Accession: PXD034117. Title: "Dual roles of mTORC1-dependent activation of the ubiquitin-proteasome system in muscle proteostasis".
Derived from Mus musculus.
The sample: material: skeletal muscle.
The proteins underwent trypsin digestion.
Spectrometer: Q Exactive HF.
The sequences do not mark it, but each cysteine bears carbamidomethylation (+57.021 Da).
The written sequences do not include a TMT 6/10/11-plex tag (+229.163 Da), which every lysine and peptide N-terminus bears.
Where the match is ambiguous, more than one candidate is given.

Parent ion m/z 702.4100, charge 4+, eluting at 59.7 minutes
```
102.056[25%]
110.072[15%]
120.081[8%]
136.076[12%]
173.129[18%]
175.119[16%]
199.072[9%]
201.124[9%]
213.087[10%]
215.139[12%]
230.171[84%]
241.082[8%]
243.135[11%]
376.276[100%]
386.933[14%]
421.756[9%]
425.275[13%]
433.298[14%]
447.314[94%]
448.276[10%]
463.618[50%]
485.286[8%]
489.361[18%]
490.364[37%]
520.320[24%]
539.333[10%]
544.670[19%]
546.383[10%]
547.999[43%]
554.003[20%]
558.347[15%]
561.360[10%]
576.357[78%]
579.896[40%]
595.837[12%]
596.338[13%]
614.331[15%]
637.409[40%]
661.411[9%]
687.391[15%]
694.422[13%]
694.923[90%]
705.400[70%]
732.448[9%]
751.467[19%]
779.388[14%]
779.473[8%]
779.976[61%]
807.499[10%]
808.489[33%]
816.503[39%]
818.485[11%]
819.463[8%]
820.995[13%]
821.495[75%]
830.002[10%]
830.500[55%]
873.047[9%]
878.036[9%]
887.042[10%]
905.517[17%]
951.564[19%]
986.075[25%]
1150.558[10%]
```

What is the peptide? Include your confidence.
KKVDDDLGTIESLEEAK (high, 90%)

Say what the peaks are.
immonium E: 102.056
internal SL-CO: 173.129
internal SL: 201.124
internal TI: 215.139
cleaved tag: 230.171
internal IE: 243.135
y1+: 376.276
b4+++: 386.933
b5+++: 425.275
y2+: 447.314
b6+++: 463.618
b8+++: 520.320
b9+++: 554.003
y3-H2O+: 558.347
y3+: 576.357
b4++: 579.896
b5++: 637.409
y4-H2O+: 687.391
b6++: 694.923
y4+: 705.400
b7++: 751.467
b8++: 779.976
y5+: 818.485
b9-H2O++: 821.495
b9++: 830.500
b10-H2O++: 878.036
b10++: 887.042
y6+: 905.517
b11++: 951.564
b12-H2O++: 986.075

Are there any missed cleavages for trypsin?
2 found, after K1 and K2.

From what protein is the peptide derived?
Myosin-10 (Myh10, Q61879), residues 1378 to 1394.